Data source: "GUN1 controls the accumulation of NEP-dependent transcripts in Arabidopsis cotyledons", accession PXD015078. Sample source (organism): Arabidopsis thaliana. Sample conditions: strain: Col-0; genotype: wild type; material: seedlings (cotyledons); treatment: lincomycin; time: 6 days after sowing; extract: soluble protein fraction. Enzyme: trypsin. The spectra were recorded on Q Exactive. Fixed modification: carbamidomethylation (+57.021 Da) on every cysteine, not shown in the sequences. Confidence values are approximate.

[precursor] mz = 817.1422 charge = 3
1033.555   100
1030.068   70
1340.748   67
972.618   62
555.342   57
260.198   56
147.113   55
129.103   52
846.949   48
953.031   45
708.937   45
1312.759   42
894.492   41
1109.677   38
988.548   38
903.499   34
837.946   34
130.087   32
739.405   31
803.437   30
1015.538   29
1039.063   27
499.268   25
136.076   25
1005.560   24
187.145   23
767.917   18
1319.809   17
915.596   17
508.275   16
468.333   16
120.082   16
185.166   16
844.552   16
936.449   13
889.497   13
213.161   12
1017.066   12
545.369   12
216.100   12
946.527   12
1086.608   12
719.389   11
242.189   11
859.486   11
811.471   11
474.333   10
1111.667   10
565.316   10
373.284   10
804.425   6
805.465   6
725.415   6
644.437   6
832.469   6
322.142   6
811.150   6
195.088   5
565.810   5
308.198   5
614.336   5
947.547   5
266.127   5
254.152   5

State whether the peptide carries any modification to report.
Modifications to report: none.

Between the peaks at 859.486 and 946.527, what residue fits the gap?
Gap of 87.041 observed, consistent with residue mass 87.032 for serine (S).

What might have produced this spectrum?
LVVRPMYSSPPIHGASIVATILK (confidence 99%)

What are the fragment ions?
147.113 [y1], 260.198 [y2], 373.284 [y3], 187.145 [y3^2], 474.333 [y4], 545.369 [y5], 644.437 [y6], 844.552 [y8], 915.596 [y9], 972.618 [y10], 1109.677 [y11], 555.342 [y11^2], 1319.809 [y13], 708.937 [y14^2], 213.161 [b2], 468.333 [b4], 859.486 [b7], 946.527 [b8], 1033.555 [b9], 565.810 [b10^2], 614.336 [b11^2], 1340.748 [b12], 739.405 [b13^2], 767.917 [b14^2], 803.437 [b15^2], 846.949 [b16^2], 903.499 [b17^2], 953.031 [b18^2], 988.548 [b19^2], 1039.063 [b20^2], 129.103 [y1-18], 130.087 [y1-17], 242.189 [y2-18], 1015.538 [b9-18], 508.275 [b9-18^2], 837.946 [b16-18^2], 894.492 [b17-18^2], 1030.068 [b20-18^2], 1086.608 [b21-18^2], 185.166 [a2], 1005.560 [a9], 1312.759 [a12], 811.150 [prec-18^3], 811.471 [prec-17^3], 195.088 [HG internal], 216.100 [GAS internal], 266.127 [HGA internal], 308.198 [PPI internal], 136.076 [Y immonium]

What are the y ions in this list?
y1, y2, y3, y4, y5, y6, y8, y9, y10, y11, y13 and y14.